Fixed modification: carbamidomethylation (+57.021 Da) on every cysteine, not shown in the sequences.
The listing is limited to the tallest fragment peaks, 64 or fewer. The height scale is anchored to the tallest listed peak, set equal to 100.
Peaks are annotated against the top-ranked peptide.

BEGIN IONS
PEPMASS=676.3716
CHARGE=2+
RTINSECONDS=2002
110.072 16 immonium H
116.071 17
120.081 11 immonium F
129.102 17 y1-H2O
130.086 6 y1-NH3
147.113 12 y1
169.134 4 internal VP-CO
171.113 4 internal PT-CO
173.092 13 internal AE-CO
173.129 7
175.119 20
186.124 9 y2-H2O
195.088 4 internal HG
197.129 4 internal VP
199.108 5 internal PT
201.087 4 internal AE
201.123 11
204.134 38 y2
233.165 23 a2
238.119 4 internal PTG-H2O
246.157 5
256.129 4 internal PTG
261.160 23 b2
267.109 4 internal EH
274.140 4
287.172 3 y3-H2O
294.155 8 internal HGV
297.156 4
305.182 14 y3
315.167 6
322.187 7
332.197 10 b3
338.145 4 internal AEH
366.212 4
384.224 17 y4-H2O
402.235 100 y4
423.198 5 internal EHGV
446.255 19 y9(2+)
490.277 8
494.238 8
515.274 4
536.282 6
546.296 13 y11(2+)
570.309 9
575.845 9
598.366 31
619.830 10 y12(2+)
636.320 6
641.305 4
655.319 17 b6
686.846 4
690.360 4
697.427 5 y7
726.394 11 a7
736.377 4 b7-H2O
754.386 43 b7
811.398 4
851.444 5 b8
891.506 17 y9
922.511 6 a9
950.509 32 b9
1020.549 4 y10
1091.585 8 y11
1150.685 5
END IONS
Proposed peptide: LFAEHGVPVPTGK
How sure: very strong, 99%
Other candidates: none
Calculated mass: 1350.7296 Da | Bond coverage: 11 of 12 | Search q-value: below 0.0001 | Protein: Succinate--CoA ligase [ADP-forming] subunit beta (sucC, Q0RRK0) | Organism: Frankia alni | Neutral mass: 1350.729 Da

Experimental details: Sample species: Frankia alni ACN14a. Conditions of this sample: strain: ACN14a. Digestion of the proteins employed trypsin. Spectra from Q Exactive.